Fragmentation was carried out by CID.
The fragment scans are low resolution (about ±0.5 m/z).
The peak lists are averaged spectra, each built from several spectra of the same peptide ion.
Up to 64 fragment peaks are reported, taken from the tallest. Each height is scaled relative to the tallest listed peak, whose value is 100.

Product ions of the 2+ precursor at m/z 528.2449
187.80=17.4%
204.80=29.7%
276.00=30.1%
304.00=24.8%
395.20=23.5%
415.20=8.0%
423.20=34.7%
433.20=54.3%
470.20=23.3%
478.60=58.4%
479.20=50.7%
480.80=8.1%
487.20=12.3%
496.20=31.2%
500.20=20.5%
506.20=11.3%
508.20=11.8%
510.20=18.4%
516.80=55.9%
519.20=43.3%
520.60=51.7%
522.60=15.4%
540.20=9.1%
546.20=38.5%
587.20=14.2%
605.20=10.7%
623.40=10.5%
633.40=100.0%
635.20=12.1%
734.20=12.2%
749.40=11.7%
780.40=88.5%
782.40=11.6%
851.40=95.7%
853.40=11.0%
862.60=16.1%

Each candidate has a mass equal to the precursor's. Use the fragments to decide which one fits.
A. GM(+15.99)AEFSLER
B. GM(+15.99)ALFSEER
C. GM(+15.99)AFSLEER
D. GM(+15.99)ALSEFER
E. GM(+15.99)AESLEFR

Choice C (GM(+15.99)AFSLEER). b and y ions with a match: 6 for A, 9 for B, 12 for C, 7 for D and 7 for E.

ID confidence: 99%
Annotation:
304.00  y2
433.20  y3
546.20  y4
633.40  y5
780.40  y6
851.40  y7
276.00  b3
423.20  b4
510.20  b5
623.40  b6
415.20  y3-H2O
605.20  b6-H2O
734.20  b7-H2O
395.20  a4
853.40  a8
519.20  parent-H2O++